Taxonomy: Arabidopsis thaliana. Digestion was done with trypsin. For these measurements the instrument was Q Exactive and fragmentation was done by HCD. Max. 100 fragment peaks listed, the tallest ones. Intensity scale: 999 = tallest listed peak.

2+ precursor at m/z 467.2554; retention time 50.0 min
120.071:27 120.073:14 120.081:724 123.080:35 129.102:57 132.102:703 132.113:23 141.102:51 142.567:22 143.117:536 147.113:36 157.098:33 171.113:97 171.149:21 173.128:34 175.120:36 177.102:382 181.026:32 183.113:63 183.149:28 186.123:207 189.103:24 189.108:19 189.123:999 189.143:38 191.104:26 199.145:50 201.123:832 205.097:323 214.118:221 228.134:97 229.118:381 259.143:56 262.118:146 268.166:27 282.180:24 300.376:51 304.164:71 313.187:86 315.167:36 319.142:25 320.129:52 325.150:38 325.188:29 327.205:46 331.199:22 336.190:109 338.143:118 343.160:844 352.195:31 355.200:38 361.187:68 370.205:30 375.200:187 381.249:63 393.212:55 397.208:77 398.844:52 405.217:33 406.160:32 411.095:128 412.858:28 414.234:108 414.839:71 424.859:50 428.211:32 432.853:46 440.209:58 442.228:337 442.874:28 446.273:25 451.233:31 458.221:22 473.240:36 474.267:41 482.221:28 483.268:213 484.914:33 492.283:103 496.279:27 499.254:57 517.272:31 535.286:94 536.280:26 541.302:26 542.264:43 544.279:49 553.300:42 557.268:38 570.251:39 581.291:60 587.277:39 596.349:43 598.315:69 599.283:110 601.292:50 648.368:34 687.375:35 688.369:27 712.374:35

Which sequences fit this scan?
DLNVVGFGL
How sure: 0.99

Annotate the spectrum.
132.10 y1; 189.12 y2; 336.19 y3; 393.21 y4; 492.28 y5; 229.12 b2; 343.16 b3; 442.23 b4; 541.30 b5; 598.32 b6; 171.11 y2-H2O; 375.20 y4-H2O; 688.37 y7-NH3; 325.15 b3-H2O; 581.29 b6-NH3; 201.12 a2; 315.17 a3; 414.23 a4; 129.10 int(VG-CO); 157.10 int(VG); 171.15 int(VV-CO); 177.10 int(GF-CO); 186.12 int(NV-CO); 199.15 int(VV); 205.10 int(GF); 214.12 int(NV); 228.13 int(LN); 262.12 int(GFG); 304.16 int(VGF); 313.19 int(NVV); 361.19 int(VGFG); 370.21 int(NVVG); 120.08 Imm-F

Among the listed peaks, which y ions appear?
y1, y2, y3, y4 and y5.